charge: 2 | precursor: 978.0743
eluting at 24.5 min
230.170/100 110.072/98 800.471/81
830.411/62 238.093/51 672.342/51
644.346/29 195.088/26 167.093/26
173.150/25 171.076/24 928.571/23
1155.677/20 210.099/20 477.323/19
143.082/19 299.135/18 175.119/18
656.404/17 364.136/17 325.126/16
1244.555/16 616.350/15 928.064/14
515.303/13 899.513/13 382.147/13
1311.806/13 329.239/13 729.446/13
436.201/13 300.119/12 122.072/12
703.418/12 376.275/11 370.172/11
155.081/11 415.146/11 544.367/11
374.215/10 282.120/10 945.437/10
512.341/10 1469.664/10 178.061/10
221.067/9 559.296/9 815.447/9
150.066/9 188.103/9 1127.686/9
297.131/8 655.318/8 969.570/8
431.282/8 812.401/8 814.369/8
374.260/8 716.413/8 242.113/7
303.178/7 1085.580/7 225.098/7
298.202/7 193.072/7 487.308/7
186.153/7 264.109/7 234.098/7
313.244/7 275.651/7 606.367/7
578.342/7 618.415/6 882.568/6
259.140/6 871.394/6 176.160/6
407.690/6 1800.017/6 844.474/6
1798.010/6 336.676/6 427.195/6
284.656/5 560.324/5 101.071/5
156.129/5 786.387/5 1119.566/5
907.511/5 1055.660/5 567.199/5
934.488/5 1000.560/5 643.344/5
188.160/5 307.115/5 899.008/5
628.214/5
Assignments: 230.170: tag ion, 800.471: y5, 644.346: b3, 1155.677: b6, 477.323: y2, 656.404: y8^2, 616.350: a3, 515.303: b2, 1311.806: y8, 703.418: y4, 376.275: y1, 1127.686: a6, 487.308: a2, 606.367: y3, 578.342: b6^2
Suggested sequence: (+229.16)-GK(+100.02)EPGK(+229.16)PPETK(+229.16) (0.90)
PTMs: a TMT 6/10/11-plex tag on the N-terminus, succinylation on K2, a TMT 6/10/11-plex tag on K6 and a TMT 6/10/11-plex tag on K11 | Error: -0.2 ppm | Explained intensity: 25% | Backbone bonds with an ion: 7 of 10 | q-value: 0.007 | Organism: Mus musculus | Precursor neutral mass: 1954.134 Da | Stretches of unproven order: G1-K2, P4-K6

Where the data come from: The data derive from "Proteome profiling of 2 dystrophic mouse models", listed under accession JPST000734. The sample was sourced from Mus musculus. The sample was digested using trypsin. For these measurements the instrument was Q Exactive and fragmentation was done by HCD.